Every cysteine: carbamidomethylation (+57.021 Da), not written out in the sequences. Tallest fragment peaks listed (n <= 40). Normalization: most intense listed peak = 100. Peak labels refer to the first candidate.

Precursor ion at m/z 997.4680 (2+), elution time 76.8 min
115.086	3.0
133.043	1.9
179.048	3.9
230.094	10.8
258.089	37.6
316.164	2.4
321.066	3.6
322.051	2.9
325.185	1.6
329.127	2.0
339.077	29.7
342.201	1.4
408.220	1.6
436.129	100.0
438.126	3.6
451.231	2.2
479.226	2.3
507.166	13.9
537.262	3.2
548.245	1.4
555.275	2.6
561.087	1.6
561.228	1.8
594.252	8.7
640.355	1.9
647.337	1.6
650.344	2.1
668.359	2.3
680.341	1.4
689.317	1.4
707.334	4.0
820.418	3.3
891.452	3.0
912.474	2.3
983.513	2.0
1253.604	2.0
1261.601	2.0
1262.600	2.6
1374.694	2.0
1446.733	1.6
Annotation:
179.048	y1
339.077	y2
436.129	y3
507.166	y4
555.275	b6
668.359	b7
912.474	b9
983.513	b10
1261.601	b12
1374.694	b13
321.066	y2-H2O
537.262	b6-H2O
650.344	b7-H2O
230.094	internal-PC-CO
258.089	internal-PC
316.164	internal-PFA
325.185	internal-GGPL
329.127	internal-APC
342.201	internal-DIL
479.226	internal-PFAY
594.252	internal-PFAYD
707.334	internal-PFAYDI
133.043	imm(C(cam))
1262.600	b12 isotope
Possible identities: {"ITEGGPLPFAYDILAPCC": "90%"}
PTMs: only the fixed ones
Theoretical neutral mass: 1992.9325 Da
Mass error: -5.6 ppm
Intensity explained: 88%
Cleavages seen: 10 of 17
Residues whose order the peaks leave open: I1-P6, P8-F9, Y11-D12

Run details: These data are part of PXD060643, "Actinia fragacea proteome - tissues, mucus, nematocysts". The sample was prepared from Actinia fragacea. Sample conditions: extract: SDT buffer protein extract, trypsin digest. The peptides come from proteins digested with trypsin. Instrument = Q Exactive HF.